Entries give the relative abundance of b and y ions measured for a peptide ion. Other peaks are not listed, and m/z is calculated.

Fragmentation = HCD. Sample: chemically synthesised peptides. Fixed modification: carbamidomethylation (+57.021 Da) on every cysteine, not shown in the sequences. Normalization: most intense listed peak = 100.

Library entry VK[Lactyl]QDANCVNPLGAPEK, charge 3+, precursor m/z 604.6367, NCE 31
#1 147.113:36 [y1]
#2 187.108:26 [y3^2]
#3 276.155:7 [y2]
#4 300.192:38 [b2]
#5 307.661:23 [b5^2]
#6 356.205:24 [y7^2]
#7 364.682:41 [b6^2]
#8 373.208:100 [y3]
#9 428.250:22 [b3]
#10 444.245:40 [y4]
#11 444.698:2 [b7^2]
#12 501.267:61 [y5]
#13 542.776:5 [y10^2]
#14 543.277:37 [b4]
#15 599.780:7 [b10^2]
#16 614.314:40 [b5]
#17 614.351:34 [y6]
#18 635.316:6 [y12^2]
#19 656.322:2 [b11^2]
#20 692.830:12 [y13^2]
#21 711.404:97 [y7]
#22 728.357:25 [b6]
#23 756.859:25 [y14^2]
#24 768.877:5 [b14^2]
#25 825.446:81 [y8]
#26 924.515:17 [y9]

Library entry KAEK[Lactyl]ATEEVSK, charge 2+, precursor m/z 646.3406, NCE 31
#1 147.113:100 [y1]
#2 200.139:9 [b2]
#3 234.145:61 [y2]
#4 296.153:2 [y5^2]
#5 329.182:19 [b3]
#6 462.256:11 [y4]
#7 529.772:3 [b9^2]
#8 546.775:9 [y9^2]
#9 573.288:10 [b10^2]
#10 591.298:2 [y5]
#11 600.335:10 [b5]
#12 692.346:10 [y6]
#13 701.383:7 [b6]
#14 763.383:16 [y7]
#15 830.425:9 [b7]
#16 959.468:30 [b8]
#17 963.499:33 [y8]
#18 1058.536:13 [b9]
#19 1092.542:28 [y9]
#20 1145.568:12 [b10]
#21 1163.579:38 [y10]

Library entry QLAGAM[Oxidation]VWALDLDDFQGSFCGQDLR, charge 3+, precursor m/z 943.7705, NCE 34
#1 175.119:100 [y1]
#2 242.150:64 [b2]
#3 313.187:17 [b3]
#4 370.208:15 [b4]
#5 748.341:67 [y6]
#6 873.429:14 [b8]
#7 944.466:70 [b9]

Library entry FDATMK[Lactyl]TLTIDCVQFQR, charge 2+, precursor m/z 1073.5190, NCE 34
#1 175.119:100 [y1]
#2 263.103:31 [b2]
#3 303.178:19 [y2]
#4 1279.646:31 [y10]

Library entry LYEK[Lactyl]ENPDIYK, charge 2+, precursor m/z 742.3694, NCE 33
#1 147.113:100 [y1]
#2 277.155:64 [b2]
#3 310.176:69 [y2]
#4 406.197:14 [b3]
#5 423.260:34 [y3]
#6 538.287:18 [y4]
#7 635.340:79 [y5]
#8 735.356:9 [b5]
#9 749.383:32 [y6]
#10 878.425:33 [y7]
#11 1078.542:18 [y8]
#12 1207.584:26 [y9]

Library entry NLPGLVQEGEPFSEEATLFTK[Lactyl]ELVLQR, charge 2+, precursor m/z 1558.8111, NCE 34
#1 175.119:68 [y1]
#2 228.134:69 [b2]
#3 303.178:48 [y2]
#4 325.187:26 [b3]
#5 382.208:28 [b4]
#6 416.262:100 [y3]
#7 495.293:95 [b5]
#8 515.330:39 [y4]
#9 594.361:17 [b6]
#10 628.414:48 [y5]
#11 757.457:48 [y6]
#12 957.573:56 [y7]
#13 1058.620:94 [y8]
#14 1205.689:87 [y9]
#15 1318.773:44 [y10]
#16 1419.821:49 [y11]
#17 1490.858:39 [y12]
#18 1619.900:24 [y13]

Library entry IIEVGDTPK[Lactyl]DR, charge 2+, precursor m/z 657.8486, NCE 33
#1 175.119:25 [y1]
#2 227.175:58 [b2]
#3 290.146:3 [y2]
#4 344.685:2 [y5^2]
#5 356.218:38 [b3]
#6 455.286:2 [b4]
#7 480.243:2 [y8^2]
#8 490.262:2 [y3]
#9 587.315:39 [y4]
#10 627.335:1 [b6]
#11 688.362:62 [y5]
#12 803.389:18 [y6]
#13 860.411:100 [y7]
#14 959.479:66 [y8]
#15 1088.522:99 [y9]
#16 1201.606:8 [y10]

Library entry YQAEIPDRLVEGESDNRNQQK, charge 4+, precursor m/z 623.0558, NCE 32
#1 147.113:33 [y1]
#2 202.119:2 [y3^2]
#3 275.171:4 [y2]
#4 292.129:36 [b2]
#5 363.166:7 [b3]
#6 394.212:17 [y6^2]
#7 403.230:3 [y3]
#8 451.726:1 [y7^2]
#9 492.209:1 [b4]
#10 495.242:4 [y8^2]
#11 517.273:3 [y4]
#12 558.284:12 [y14^3]
#13 559.763:1 [y9^2]
#14 588.274:7 [y10^2]
#15 605.293:9 [b5]
#16 628.977:30 [y16^3]
#17 652.795:3 [y11^2]
#18 666.672:18 [y17^3]
#19 673.374:1 [y5]
#20 702.346:1 [b6]
#21 709.686:15 [y18^3]
#22 733.365:100 [y19^3]
#23 750.870:7 [b13^2]
#24 776.051:6 [y20^3]
#25 781.703:2 [b20^3]
#26 787.417:6 [y6]
#27 836.922:1 [y14^2]
#28 894.435:2 [y15^2]
#29 902.444:1 [y7]
#30 942.962:35 [y16^2]
#31 999.504:4 [y17^2]
#32 1175.540:1 [y10]
#33 1304.583:1 [y11]